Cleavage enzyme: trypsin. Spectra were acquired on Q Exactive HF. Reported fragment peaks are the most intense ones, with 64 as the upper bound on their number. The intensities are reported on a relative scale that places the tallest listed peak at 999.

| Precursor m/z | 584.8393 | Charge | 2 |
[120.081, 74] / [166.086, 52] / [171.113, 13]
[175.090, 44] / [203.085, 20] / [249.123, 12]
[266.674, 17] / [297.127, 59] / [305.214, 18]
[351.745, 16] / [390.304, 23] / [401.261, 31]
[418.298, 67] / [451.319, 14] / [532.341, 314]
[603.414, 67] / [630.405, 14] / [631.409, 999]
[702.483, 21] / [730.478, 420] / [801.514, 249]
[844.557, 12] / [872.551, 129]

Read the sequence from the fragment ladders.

Precursor m/z 584.8393 at 2+ works out to 1167.664 Da neutral mass.

We read the b series from the N-terminus, starting from a proton (1.007):
b1 418.298: +417.291 = L/I with the terminal +304.21
b2 532.341: +114.043 = N
b3 631.409: +99.068 = V
b4 730.478: +99.069 = V
b5 801.514: +71.036 = A
b6 872.551: +71.037 = A
Final b -> MH+ less water: 278.11 = a gap, perhaps D + Y, or F + M

Combined: [TMTpro]-LNVVAA[278.11 Da]. These steps give only the mass of each gap. Read L as L or I.

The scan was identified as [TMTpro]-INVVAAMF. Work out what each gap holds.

MF accounts for the 278.11 gap (calc. 278.109).
The peptide's calculated mass is 1167.665 Da.

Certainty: very high
Ion assignments: immonium F = 120.081, y1 = 166.086, internal VA = 171.113, internal AM-CO = 175.090, internal AM = 203.085, y2 = 297.127, intact tag = 305.214, a1 = 390.304, b1 = 418.298, b2 = 532.341, a3 = 603.414, b3 = 631.409, a4 = 702.483, b4 = 730.478, b5 = 801.514, a6 = 844.557, b6 = 872.551